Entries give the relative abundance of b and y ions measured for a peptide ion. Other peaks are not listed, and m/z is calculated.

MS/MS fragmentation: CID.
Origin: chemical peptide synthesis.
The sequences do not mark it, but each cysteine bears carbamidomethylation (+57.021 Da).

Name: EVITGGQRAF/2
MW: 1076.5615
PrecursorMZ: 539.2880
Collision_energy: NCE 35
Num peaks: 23
166.086 21 y1
229.118 24 b2
237.123 12 y2
289.656 1 y5++
318.167 1 y6++
342.202 18 b3
368.690 28 y7++
393.224 19 y3
421.230 7 b8++
425.233 84 y8++
443.250 24 b4
456.749 61 b9++
500.271 10 b5
521.283 64 y4
557.293 2 b6
578.305 32 y5
635.326 85 y6
685.352 4 b7
736.374 100 y7
841.453 9 b8
849.458 34 y8
912.490 20 b9
948.526 1 y9

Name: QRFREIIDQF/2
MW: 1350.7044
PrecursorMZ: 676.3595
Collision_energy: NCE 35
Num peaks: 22
285.167 1 b2
294.145 2 y2
359.193 2 b5++
409.172 1 y3
415.735 2 b6++
432.235 1 b3
460.745 1 y7++
472.277 3 b7++
529.791 100 b8++
534.280 1 y8++
588.336 2 b4
593.820 10 b9++
612.330 2 y9++
635.340 2 y5
717.379 1 b5
764.383 1 y6
830.463 1 b6
920.484 1 y7
943.547 1 b7
1058.574 1 b8
1067.552 2 y8
1186.633 1 b9

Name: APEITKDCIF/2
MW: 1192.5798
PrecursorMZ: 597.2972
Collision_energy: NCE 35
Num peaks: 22
169.097 1 b2
279.170 6 y2
298.140 29 b3
378.200 3 b7++
392.189 1 y6++
411.224 35 b4
439.201 3 y3
458.216 19 b8++
512.271 33 b5
513.252 7 y8++
514.758 73 b9++
554.228 4 y4
561.779 100 y9++
640.366 10 b6
682.323 23 y5
755.393 7 b7
783.371 71 y6
896.455 35 y7
915.424 27 b8
1025.497 29 y8
1028.508 48 b9
1122.550 1 y9

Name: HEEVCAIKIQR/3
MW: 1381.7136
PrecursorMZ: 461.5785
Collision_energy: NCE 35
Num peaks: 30
134.058 1 b2++
175.119 11 y1
208.634 1 y3++
248.114 3 b4++
267.109 22 b2
272.682 13 y4++
303.178 16 y2
328.129 7 b5++
329.224 12 y5++
396.151 7 b3
416.262 92 y3
420.189 1 b7++
444.758 21 y7++
484.237 1 b8++
494.292 32 y8++
495.220 20 b4
540.779 4 b9++
544.357 100 y4
558.813 90 y9++
604.808 6 b10++
623.335 97 y10++
655.250 15 b5
657.441 29 y5
726.288 54 b6
728.478 19 y6
839.372 30 b7
888.508 6 y7
967.467 1 b8
987.577 1 y8
1080.551 1 b9

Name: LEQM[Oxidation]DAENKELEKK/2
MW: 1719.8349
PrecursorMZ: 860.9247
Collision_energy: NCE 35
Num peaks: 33
243.134 1 b2
275.208 12 y2
371.193 11 b3
404.250 12 y3
444.761 5 y7++
509.282 2 y8++
517.334 24 y4
518.228 13 b4
544.801 3 y9++
602.761 8 b10++
633.255 26 b5
646.377 31 y5
659.303 7 b11++
675.832 18 y11++
704.292 11 b6
723.824 7 b12++
739.861 51 y12++
774.472 23 y6
787.872 33 b13++
804.383 4 y13++
833.335 24 b7
888.515 43 y7
947.378 12 b8
1017.557 28 y8
1075.472 7 b9
1088.595 100 y9
1203.622 27 y10
1204.515 61 b10
1317.599 39 b11
1350.657 20 y11
1446.642 99 b12
1478.716 3 y12
1574.737 12 b13

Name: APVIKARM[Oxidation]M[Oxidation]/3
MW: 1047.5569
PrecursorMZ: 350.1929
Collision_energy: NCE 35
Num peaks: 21
166.053 3 y1
169.097 13 b2
235.099 1 y3++
255.176 1 b5++
268.166 2 b3
270.617 1 y4++
290.694 2 b6++
334.665 4 y5++
368.745 2 b7++
381.250 1 b4
391.207 17 y6++
440.741 100 y7++
442.263 6 b8++
469.190 1 y3
489.267 62 y8++
509.345 1 b5
540.227 1 y4
580.382 1 b6
668.322 1 y5
736.483 1 b7
781.406 1 y6

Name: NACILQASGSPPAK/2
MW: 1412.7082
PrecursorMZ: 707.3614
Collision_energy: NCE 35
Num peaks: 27
218.150 1 y2
315.203 5 y3
322.174 1 y7++
346.118 9 b3
412.255 100 y4
421.722 1 y9++
459.202 9 b4
478.264 1 y10++
499.287 10 y5
556.309 19 y6
572.286 13 b5
614.821 18 y12++
643.341 26 y7
650.340 2 y13++
700.345 1 b6
714.378 13 y8
771.382 15 b7
842.437 27 y9
858.414 10 b8
915.435 4 b9
955.521 33 y10
1002.467 80 b10
1068.605 12 y11
1099.520 1 b11
1196.573 1 b12
1228.635 4 y12
1267.610 12 b13

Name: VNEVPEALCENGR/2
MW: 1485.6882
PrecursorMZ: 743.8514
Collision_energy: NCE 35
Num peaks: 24
214.119 1 b2
232.140 1 y2
343.161 15 b3
346.183 1 y3
410.193 1 y7++
442.230 22 b4
474.714 2 y8++
475.226 2 y4
523.240 5 y9++
539.282 1 b5
572.774 1 y10++
635.257 10 y5
637.296 1 y11++
668.325 2 b6
694.317 3 y12++
819.378 5 y7
852.446 6 b8
948.420 2 y8
1045.473 100 y9
1141.519 1 b10
1144.542 4 y10
1255.562 1 b11
1273.584 2 y11
1312.584 1 b12

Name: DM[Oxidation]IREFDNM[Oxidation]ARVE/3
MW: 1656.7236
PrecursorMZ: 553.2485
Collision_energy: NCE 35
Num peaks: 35
202.119 1 y3++
247.129 10 y2
263.070 19 b2
266.631 1 b4++
311.155 9 y5++
331.152 2 b5++
368.176 23 y6++
376.154 7 b3
403.230 26 y3
404.687 8 b6++
425.690 8 y7++
462.200 18 b7++
474.267 86 y4
499.224 10 y8++
519.221 26 b8++
532.255 93 b4
563.745 1 y9++
592.739 48 b9++
621.302 20 y5
628.258 15 b10++
641.796 38 y10++
661.297 12 b5
698.338 100 y11++
706.308 39 b11++
735.345 13 y6
755.842 75 b12++
771.856 2 y12++
808.366 10 b6
850.372 8 y7
923.393 16 b7
997.441 1 y8
1037.436 4 b8
1126.483 1 y9
1184.471 1 b9
1255.508 1 b10

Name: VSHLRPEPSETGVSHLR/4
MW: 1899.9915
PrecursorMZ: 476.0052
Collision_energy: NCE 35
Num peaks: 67
142.425 1 y3+++
162.587 1 b3++
175.119 5 y1
187.108 8 b2
198.455 1 b5+++
204.459 3 y5+++
213.135 12 y3++
219.129 1 b4++
223.466 2 y6+++
256.651 36 y4++
257.149 36 y7+++
288.203 20 y2
297.180 12 b5++
300.163 2 y8+++
306.171 15 b8+++
306.185 15 y5++
324.167 11 b3
329.174 1 y9+++
334.696 10 y6++
335.182 10 b9+++
345.706 2 b6++
361.524 9 y10+++
378.196 3 b10+++
385.219 27 y7++
404.539 2 y11+++
410.227 18 b7++
411.879 8 b11+++
425.262 67 y3
430.886 12 b12+++
436.890 13 y12+++
437.251 7 b4
449.741 10 y8++
463.909 14 b13+++
488.923 13 y13+++
493.257 14 y9++
502.270 7 b9++
512.294 92 y4
526.618 93 y14+++
538.606 5 b15+++
541.783 21 y10++
566.791 37 b10++
576.301 8 b16+++
593.352 12 b5
601.315 99 y16+++
606.304 4 y11++
611.362 11 y5
617.315 13 b11++
645.826 100 b12++
654.831 11 y12++
668.384 16 y6
690.405 2 b6
695.360 21 b13++
732.881 3 y13++
738.876 5 b14++
769.432 6 y7
789.423 4 y14++
819.447 4 b7
898.474 2 y8
901.469 1 y16++
916.500 1 b8
985.506 1 y9
1003.532 1 b9
1082.559 1 y10
1132.575 1 b10
1211.601 1 y11
1308.654 1 y12
1389.712 1 b13

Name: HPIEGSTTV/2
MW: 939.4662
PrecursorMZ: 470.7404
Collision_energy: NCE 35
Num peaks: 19
219.134 26 y2
235.119 6 b2
239.126 1 b4++
267.637 1 b5++
311.153 1 b6++
320.182 7 y3
348.203 9 b3
361.677 1 b7++
407.214 2 y4
412.201 59 b8++
464.235 1 y5
477.246 5 b4
534.267 2 b5
593.278 10 y6
621.299 13 b6
706.362 3 y7
722.347 42 b7
803.415 1 y8
823.394 100 b8

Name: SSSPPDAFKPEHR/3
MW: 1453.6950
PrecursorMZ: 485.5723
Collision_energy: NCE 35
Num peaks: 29
175.071 12 b2
175.119 12 y1
221.114 1 y3++
262.103 2 b3
269.640 1 y4++
312.178 3 y2
333.688 3 y5++
359.156 1 b4
407.222 2 y6++
441.220 5 y3
442.741 8 y7++
456.209 4 b5
459.222 5 b9++
500.254 2 y8++
538.273 1 y4
548.780 5 y9++
571.236 2 b6
572.269 2 b11++
597.307 27 y10++
640.799 100 b12++
640.823 100 y11++
642.273 13 b7
666.368 1 y5
684.339 2 y12++
789.341 1 b8
813.437 1 y6
884.474 1 y7
999.501 1 y8
1014.489 1 b10

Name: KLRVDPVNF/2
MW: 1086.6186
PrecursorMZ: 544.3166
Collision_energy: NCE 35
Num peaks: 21
166.086 2 y1
242.186 1 b2
249.182 1 b4++
280.129 25 y2
306.695 1 b5++
355.221 2 b6++
379.198 1 y3
398.287 3 b3
404.756 16 b7++
461.777 46 b8++
476.250 58 y4
480.269 1 y8++
497.356 3 b4
591.277 1 y5
612.383 100 b5
690.346 1 y6
709.436 4 b6
808.504 66 b7
846.447 2 y7
922.547 4 b8
959.531 6 y8

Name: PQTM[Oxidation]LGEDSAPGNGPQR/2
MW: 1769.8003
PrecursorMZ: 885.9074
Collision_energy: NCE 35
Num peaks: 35
303.178 1 y2
327.166 3 b3
400.230 2 y3
442.223 1 y9++
457.252 9 y4
474.202 4 b4
564.257 1 y11++
571.295 3 y5
587.286 7 b5
592.768 1 y12++
628.316 4 y6
644.307 1 b6
649.310 1 y13++
722.828 1 y14++
725.369 100 y7
773.350 9 b7
773.352 9 y15++
796.406 13 y8
837.381 1 y16++
883.438 1 y9
888.377 2 b8
975.409 3 b9
998.465 15 y10
1046.446 17 b10
1127.508 5 y11
1143.499 1 b11
1184.529 27 y12
1200.520 1 b12
1297.613 10 y13
1314.563 4 b13
1371.584 1 b14
1444.649 4 y14
1468.637 1 b15
1545.696 9 y15
1596.696 1 b16